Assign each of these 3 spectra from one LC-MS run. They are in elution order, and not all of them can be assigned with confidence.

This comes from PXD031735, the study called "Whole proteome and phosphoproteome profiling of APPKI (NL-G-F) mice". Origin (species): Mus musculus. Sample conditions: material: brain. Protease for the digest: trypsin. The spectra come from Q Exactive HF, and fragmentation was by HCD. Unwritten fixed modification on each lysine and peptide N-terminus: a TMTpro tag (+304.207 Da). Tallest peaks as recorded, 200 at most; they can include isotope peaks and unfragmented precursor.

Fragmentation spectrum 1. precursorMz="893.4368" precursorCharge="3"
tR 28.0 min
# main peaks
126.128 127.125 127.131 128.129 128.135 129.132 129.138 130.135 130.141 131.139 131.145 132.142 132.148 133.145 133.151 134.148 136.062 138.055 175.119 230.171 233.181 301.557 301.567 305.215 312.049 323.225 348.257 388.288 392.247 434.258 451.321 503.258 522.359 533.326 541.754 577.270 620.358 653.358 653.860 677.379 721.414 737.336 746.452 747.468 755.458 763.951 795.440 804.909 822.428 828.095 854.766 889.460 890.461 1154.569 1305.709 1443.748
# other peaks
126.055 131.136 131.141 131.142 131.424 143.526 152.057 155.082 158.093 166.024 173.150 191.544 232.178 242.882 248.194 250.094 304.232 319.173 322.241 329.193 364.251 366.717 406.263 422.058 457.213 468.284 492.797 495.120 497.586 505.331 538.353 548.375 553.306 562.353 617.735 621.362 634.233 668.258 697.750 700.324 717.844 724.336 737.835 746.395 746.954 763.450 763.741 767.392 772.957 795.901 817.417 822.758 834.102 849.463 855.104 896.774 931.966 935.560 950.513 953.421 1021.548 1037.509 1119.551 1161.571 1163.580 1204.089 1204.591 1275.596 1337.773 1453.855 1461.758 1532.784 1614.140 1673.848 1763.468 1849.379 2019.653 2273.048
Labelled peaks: y1 +R at 175.119; y3 +GS at 319.173; y5 +PS at 503.258; y6 +K at 935.560; y6++ at 468.284; y10 at 1305.709; y10++ at 653.358; b1 +E at 434.258; b2 +V at 533.326; b3 +S at 620.358; b4 +G at 677.379; b6 +PN(+0.98) at 889.460; y1-NH3 at 158.093; y12-H2O at 1461.758; b10-H3PO4 at 1275.596; a1 at 406.263; a2 at 505.331; whole tag at 305.215; reporter at 126.128; reporter at 127.125; reporter at 127.131; reporter at 128.129; reporter at 128.135; reporter at 129.132; reporter at 129.138; reporter at 130.135; reporter at 130.141; reporter at 131.136; reporter at 131.139; reporter at 131.141; reporter at 131.142; reporter at 131.145; reporter at 132.142; reporter at 132.148; reporter at 133.145; reporter at 133.151; reporter at 134.148; b3 isotope at 621.362; y10++ isotope at 653.860; b6 isotope at 890.461
Likeliest peptide: EVSGPN(+0.98)ET(+79.97)SSPGSEKPSGSR
Certainty: 55%
Lower-ranked matches: EVSGPNETSS(+79.97)PGSEKPSGSR with an M+1 precursor (25%); EVSGPNETS(+79.97)SPGSEKPSGSR with an M+1 precursor (5%)
Taxon: Mus musculus

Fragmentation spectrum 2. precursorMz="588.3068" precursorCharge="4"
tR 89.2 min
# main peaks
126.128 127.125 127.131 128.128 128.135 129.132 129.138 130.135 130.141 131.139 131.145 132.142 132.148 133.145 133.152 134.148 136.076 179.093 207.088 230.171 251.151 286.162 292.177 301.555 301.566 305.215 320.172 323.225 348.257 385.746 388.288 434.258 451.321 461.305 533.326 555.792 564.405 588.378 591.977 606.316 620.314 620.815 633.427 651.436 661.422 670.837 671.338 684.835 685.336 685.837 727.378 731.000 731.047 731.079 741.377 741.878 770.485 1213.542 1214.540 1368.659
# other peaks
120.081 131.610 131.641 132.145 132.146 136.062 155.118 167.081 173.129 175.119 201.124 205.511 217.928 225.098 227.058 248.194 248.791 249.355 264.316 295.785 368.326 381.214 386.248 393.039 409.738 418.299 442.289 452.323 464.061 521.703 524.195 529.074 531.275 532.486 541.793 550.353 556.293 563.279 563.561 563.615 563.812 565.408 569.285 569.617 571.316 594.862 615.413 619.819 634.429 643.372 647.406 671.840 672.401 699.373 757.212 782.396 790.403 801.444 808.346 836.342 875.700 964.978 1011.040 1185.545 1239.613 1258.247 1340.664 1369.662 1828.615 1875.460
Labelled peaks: y1 +K at 451.321; y2 +L at 564.405; b1 +L at 418.299; b2 +D at 533.326; b4++ +RE at 409.738; b6++ +YE at 555.792; b7 +E at 1239.613; b7++ at 620.314; b8 +E at 1368.659; b8++ at 684.835; b9++ +I at 741.377; y3-H3PO4 at 633.427; y4-H3PO4 at 770.485; y4-H3PO4++ at 385.746; y5-H3PO4++ at 442.289; b3-NH3 at 672.401; b4-NH3 at 801.444; a8 at 1340.664; parent-H3PO4++++ at 563.561; immonium Y at 136.076; whole tag at 305.215; reporter at 126.128; reporter at 127.125; reporter at 127.131; reporter at 128.128; reporter at 128.135; reporter at 129.132; reporter at 129.138; reporter at 130.135; reporter at 130.141; reporter at 131.139; reporter at 131.145; reporter at 132.142; reporter at 132.145; reporter at 132.146; reporter at 132.148; reporter at 133.145; reporter at 133.152; reporter at 134.148; y4-H3PO4++ isotope at 386.248; y1 isotope at 452.323; b6++ isotope at 556.293; parent-H3PO4++++ isotope at 563.812; y2 isotope at 565.408; b7++ isotope at 620.815; y3-H3PO4 isotope at 634.429; b8++ isotope at 685.336; b8++ 2nd isotope at 685.837; b9++ isotope at 741.878; b8 isotope at 1369.662
Likeliest peptide: LDREYEEEIHS(+79.97)LK with an M+1 precursor
Certainty: 95%
Formula: C88[13C]14H164N21[15N]4O35P; Share of listed intensity explained: 66%; Taxon: Mus musculus

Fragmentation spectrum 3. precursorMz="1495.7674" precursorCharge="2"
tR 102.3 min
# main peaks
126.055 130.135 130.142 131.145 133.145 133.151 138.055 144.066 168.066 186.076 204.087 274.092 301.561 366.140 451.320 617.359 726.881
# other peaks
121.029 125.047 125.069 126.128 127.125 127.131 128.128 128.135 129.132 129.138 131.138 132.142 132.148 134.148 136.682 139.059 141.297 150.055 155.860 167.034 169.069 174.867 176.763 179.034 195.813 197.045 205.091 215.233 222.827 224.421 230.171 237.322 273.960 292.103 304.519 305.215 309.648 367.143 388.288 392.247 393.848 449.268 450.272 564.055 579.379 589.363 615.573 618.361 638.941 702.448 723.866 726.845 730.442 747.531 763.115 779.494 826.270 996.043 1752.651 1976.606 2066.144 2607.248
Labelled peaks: y1 +K at 451.320; y2 +Q at 579.379; y4 +SI at 779.494; b1 +S at 392.247; b2 +G at 449.268; b4 +PA at 617.359; b5 +L at 730.442; a4 at 589.363; a5 at 702.448; whole tag at 305.215; reporter at 126.128; reporter at 127.125; reporter at 127.131; reporter at 128.128; reporter at 128.135; reporter at 129.132; reporter at 129.138; reporter at 130.135; reporter at 130.142; reporter at 131.138; reporter at 131.145; reporter at 132.142; reporter at 132.148; reporter at 133.145; reporter at 133.151; reporter at 134.148; b2 isotope at 450.272; b4 isotope at 618.361
Likeliest peptide: SGPALPPEGTLARS(+79.97)PS(+79.97)IDSIQK with an M+1 precursor
Certainty: 55%
Lower-ranked matches: SGPALPPEGT(+79.97)LARS(+79.97)PSIDSIQK with an M+1 precursor (25%); SGPALPPEGT(+79.97)LARSPS(+79.97)IDSIQK with an M+1 precursor (10%)
Taxon: Mus musculus